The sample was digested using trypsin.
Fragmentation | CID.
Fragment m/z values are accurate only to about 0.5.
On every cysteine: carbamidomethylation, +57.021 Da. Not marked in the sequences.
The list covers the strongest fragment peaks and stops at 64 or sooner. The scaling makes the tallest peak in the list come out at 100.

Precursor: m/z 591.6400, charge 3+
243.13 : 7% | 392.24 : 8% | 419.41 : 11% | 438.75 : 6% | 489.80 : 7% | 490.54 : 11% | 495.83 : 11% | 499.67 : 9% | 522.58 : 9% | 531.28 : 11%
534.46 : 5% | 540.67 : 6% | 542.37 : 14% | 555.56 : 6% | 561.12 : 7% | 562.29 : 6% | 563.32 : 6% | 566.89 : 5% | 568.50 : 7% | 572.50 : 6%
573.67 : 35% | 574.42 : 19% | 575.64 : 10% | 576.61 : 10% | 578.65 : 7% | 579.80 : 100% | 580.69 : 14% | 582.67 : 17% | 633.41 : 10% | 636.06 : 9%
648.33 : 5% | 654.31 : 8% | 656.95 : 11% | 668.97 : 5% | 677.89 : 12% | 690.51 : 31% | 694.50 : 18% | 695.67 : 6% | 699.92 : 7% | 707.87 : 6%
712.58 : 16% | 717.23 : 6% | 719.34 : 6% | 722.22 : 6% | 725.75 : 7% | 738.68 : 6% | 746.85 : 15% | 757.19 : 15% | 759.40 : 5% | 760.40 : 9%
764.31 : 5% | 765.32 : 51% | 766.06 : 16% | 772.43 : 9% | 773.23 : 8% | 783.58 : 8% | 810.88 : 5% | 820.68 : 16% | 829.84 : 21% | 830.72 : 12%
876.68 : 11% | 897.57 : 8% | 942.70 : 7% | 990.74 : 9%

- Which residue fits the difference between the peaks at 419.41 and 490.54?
  That is a gap of 71.13, so it matches alanine (A) (residue mass 71.04).

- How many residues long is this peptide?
  It contains 15 residues.

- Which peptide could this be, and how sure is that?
  1. ELNQQVANWTVAYTK(+8): 0.99

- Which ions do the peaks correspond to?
  419.41 y(3)+, 490.54 y(4)+, 495.83 y(8)++, 522.58 y(9)-H2O++, 542.37 b(9)++, 636.06 y(11)-H2O++, 668.97 b(12)-H2O++, 677.89 b(12)++, 690.51 y(6)+, 694.50 b(6)-H2O+, 695.67 b(6)-H2O+ M+1, 712.58 b(6)+, 757.19 y(13)-H2O++, 766.06 y(13)++, 783.58 b(7)+, 876.68 y(7)+, 897.57 b(8)+, 990.74 y(8)+

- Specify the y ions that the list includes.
  y3, y4, y6, y7, y8 and y13.

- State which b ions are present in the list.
  b6, b7, b8, b9 and b12.